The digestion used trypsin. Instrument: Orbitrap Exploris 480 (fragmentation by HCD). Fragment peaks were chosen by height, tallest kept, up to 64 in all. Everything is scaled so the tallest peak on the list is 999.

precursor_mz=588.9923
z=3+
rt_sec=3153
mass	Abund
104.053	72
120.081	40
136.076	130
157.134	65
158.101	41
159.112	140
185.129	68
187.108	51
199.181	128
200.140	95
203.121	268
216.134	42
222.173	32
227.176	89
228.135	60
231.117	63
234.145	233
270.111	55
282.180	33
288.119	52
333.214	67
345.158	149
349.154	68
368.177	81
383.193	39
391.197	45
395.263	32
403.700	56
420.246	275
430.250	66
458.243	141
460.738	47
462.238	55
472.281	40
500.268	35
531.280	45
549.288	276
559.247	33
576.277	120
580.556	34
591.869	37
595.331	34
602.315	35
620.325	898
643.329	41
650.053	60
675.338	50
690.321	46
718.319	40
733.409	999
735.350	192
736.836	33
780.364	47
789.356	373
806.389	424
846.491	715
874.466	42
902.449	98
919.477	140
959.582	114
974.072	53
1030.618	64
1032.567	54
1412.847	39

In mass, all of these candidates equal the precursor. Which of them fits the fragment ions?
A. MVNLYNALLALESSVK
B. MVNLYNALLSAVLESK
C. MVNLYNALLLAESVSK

The peptide is MVNLYNALLLAESVSK (C). b and y ions matched to peaks: 14 for A, 12 for B and 16 for C.

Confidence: very high, 99%
Peak assignments:
| m/z | ion |
|---|---|
| 234.145 | y2+ |
| 333.214 | y3+ |
| 420.246 | y4+ |
| 549.288 | y5+ |
| 620.325 | y6+ |
| 733.409 | y7+ |
| 846.491 | y8+ |
| 959.582 | y9+ |
| 1030.618 | y10+ |
| 231.117 | b2+ |
| 345.158 | b3+ |
| 458.243 | b4+ |
| 735.350 | b6+ |
| 806.389 | b7+ |
| 919.477 | b8+ |
| 1032.567 | b9+ |
| 216.134 | y2-H2O+ |
| 531.280 | y5-H2O+ |
| 602.315 | y6-H2O+ |
| 718.319 | b6-NH3+ |
| 789.356 | b7-NH3+ |
| 902.449 | b8-NH3+ |
| 203.121 | a2+ |
| 430.250 | a4+ |
| 157.134 | internal AL-CO |
| 159.112 | internal SV-CO |
| 185.129 | internal AL |
| 187.108 | internal SV |
| 199.181 | internal LL-CO |
| 200.140 | internal NL-CO |
| 227.176 | internal LL |
| 228.135 | internal NL |
| 270.111 | internal AES-H2O |
| 288.119 | internal AES |
| 349.154 | internal YNA |
| 391.197 | internal NLY |
| 462.238 | internal LYNA |
| 104.053 | M immonium |
| 136.076 | Y immonium |